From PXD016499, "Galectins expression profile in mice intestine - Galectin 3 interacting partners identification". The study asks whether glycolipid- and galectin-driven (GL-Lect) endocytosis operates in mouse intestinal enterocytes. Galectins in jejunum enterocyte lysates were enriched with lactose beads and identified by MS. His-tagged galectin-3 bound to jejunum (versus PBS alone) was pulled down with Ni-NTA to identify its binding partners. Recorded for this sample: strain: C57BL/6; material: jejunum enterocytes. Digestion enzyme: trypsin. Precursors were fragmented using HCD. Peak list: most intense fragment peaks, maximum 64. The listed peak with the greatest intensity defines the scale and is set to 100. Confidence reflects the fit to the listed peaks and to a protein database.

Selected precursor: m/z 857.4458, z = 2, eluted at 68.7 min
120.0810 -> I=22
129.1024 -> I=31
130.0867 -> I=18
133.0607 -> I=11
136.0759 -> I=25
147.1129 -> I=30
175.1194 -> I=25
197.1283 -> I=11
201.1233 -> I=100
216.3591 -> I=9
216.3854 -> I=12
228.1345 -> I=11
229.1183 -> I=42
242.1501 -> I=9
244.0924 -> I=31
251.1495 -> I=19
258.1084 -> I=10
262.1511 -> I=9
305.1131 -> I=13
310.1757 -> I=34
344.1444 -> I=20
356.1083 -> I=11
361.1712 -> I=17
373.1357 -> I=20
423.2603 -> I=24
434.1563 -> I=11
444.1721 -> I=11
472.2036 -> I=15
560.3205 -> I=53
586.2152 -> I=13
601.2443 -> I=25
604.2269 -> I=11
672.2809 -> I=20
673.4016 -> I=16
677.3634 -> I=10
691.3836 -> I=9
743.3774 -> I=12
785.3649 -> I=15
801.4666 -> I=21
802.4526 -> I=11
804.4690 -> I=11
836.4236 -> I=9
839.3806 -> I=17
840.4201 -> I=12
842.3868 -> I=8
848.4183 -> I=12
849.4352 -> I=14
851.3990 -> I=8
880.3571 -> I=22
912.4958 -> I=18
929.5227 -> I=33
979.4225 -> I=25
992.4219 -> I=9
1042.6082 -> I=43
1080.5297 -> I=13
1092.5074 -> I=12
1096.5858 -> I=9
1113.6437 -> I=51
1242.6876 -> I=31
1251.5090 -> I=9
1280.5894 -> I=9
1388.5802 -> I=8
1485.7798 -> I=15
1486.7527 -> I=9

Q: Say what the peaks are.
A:
129.10 y(1)-H2O
130.09 y(1)-NH3
136.08 imm. Y
147.11 y(1)
201.12 a(2)
229.12 b(2)
242.15 int. LQ
244.09 int. DQ
251.15 int. IH
258.11 int. QE
310.18 y(2)
344.14 b(3)
373.14 int. DQE
423.26 y(3)
444.17 int. DQEA
472.20 b(4)
560.32 y(4)
601.24 b(5)
672.28 b(6)
673.40 y(5)
677.36 y(11)-NH3 2+
743.38 y(12) 2+
785.36 b(7)
801.47 y(6)
912.50 y(7)-NH3
929.52 y(7)
1042.61 y(8)
1113.64 y(9)
1242.69 y(10)
1485.78 y(12)

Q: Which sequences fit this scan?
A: DIDQEALQQIHLYK
Certainty: secure

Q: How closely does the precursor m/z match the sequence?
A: The computed m/z is 857.4440; the error is therefore +2.2 ppm.

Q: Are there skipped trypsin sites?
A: Missed cleavages: none.

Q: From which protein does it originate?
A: RIKEN cDNA 2700097O09 gene (2700097O09Rik, Q6PGK3), residues 286 to 299.

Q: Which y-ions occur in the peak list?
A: y1, y2, y3, y4, y5, y6, y7, y8, y9, y10 and y12.